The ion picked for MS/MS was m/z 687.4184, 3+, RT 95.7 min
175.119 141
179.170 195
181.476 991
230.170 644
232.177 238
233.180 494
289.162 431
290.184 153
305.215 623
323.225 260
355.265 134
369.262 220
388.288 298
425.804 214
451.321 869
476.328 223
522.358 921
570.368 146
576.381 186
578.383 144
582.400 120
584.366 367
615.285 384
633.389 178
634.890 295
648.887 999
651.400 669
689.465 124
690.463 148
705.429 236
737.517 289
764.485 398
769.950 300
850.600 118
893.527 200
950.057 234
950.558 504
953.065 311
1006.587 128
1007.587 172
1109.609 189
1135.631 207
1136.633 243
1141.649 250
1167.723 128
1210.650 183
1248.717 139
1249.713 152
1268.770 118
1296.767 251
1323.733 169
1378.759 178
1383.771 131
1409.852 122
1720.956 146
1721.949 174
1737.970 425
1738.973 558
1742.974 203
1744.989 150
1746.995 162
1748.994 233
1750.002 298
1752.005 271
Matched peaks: 451.321 (y1); 522.358 (y2); 651.400 (y3); 764.485 (y4); 893.527 (y5); 1109.609 (y7); 1210.650 (y8); 1323.733 (y9); 737.517 (b1); 369.262 (b1^2); 850.600 (b2); 425.804 (b2^2); 476.328 (b3^2); 1167.723 (b5); 584.366 (b5^2); 1296.767 (b6); 648.887 (b6^2); 1409.852 (b7); 705.429 (b7^2); 769.950 (b8^2); 633.389 (y3-18); 1268.770 (a6); 305.215 (intact tag)
Candidate: [TMTpro]-K[TMTpro]LTSEEIEAK[TMTpro], 0.99
Chemical formula: C73[13C]21H161N15[15N]6O28 | Calculated mass: 2059.2347 Da | Precursor mass error: -0.6 ppm | Explained intensity: 43% | Backbone bonds with an ion: 8 of 9 | Observed mass: 2059.233 Da | Residues the ladder does not order: S4-E5

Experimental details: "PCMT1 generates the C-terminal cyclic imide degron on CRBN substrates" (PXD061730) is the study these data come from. The study covers Homo sapiens and Mus musculus. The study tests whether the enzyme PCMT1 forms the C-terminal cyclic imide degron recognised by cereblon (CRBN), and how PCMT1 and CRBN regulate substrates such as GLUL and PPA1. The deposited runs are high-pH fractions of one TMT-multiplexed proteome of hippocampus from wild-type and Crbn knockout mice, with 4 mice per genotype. Experimental condition: run type: fraction series; material: hippocampus; tmt channels: wild type and Crbn knockout mice (4 each); fraction: 7. Digested with trypsin. How were the spectra acquired? On Orbitrap Eclipse, using HCD.